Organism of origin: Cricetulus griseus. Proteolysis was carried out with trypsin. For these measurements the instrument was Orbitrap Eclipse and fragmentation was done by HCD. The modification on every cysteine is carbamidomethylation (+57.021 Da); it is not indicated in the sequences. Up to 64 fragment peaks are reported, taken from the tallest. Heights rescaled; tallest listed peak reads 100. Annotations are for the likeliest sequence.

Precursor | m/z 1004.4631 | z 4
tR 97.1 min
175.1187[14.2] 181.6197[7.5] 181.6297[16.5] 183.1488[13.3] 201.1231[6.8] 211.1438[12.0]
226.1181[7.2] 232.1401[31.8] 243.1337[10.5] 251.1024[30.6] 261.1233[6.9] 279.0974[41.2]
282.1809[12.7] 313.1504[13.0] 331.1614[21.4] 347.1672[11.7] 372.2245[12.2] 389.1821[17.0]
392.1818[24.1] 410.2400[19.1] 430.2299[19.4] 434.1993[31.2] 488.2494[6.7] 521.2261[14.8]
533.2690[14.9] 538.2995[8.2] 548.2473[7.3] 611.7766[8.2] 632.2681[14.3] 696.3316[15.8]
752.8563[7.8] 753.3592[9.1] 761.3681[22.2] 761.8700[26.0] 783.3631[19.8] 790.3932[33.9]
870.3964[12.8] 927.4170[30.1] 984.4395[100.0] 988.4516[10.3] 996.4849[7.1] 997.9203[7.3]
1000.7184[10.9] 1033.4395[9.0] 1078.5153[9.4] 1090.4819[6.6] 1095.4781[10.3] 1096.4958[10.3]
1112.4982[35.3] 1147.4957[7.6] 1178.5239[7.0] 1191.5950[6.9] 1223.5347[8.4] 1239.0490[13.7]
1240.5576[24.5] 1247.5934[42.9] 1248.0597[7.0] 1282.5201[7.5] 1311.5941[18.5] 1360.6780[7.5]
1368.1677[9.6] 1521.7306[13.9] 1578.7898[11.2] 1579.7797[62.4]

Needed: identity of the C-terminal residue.
Arginine [R].

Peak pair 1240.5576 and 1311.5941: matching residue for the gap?
The gap equals 71.0365 and corresponds to alanine (A), which has a residue mass of 71.0371.

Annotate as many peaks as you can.
m/z 175.1187: y1
m/z 232.1401: y2
m/z 347.1672: y3
m/z 434.1993: y4
m/z 533.2690: y5
m/z 696.3316: y6
m/z 783.3631: y7
m/z 870.3964: y8
m/z 927.4170: y9
m/z 984.4395: y10
m/z 1112.4982: y11
m/z 1240.5576: y12
m/z 1311.5941: y13
m/z 1521.7306: y15
m/z 761.3681: y15^2+
m/z 279.0974: b2
m/z 392.1818: b3
m/z 521.2261: b4
m/z 997.9203: b17^2+
m/z 1033.4395: b18^2+
m/z 1147.4957: b20^2+
m/z 1095.4781: y11-17
m/z 1223.5347: y12-17
m/z 611.7766: y12-18^2+
m/z 752.8563: y15-17^2+
m/z 1239.0490: b22-17^2+
m/z 251.1024: a2
m/z 183.1488: int PL-28
m/z 201.1231: int SL
m/z 211.1438: int PL
m/z 243.1337: int LE
m/z 282.1809: int PLA
m/z 410.2400: int PLAQ
m/z 538.2995: int PLAQQ
m/z 753.3592: y15-17^2+ 13C
m/z 761.8700: y15^2+ 13C

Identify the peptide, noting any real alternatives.
DYLESETCSLSSEQHDIAIDLSPLAQQGGSSYVSDGR 99%

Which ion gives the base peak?
Ion y10 is the peak at m/z 984.4395: the last 10 residues (GGSSYVSDGR), charge 1+.

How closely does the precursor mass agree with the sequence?
A theoretical m/z of 1004.4591 puts the error at +4.0 ppm.

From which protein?
Cation-independent mannose-6-phosphate receptor (Igf2r, A0A8C2MX50), residues 321 to 357; the same sequence is also encoded elsewhere (other genes: 1).

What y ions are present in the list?
y1, y2, y3, y4, y5, y6, y7, y8, y9, y10, y11, y12, y13 and y15.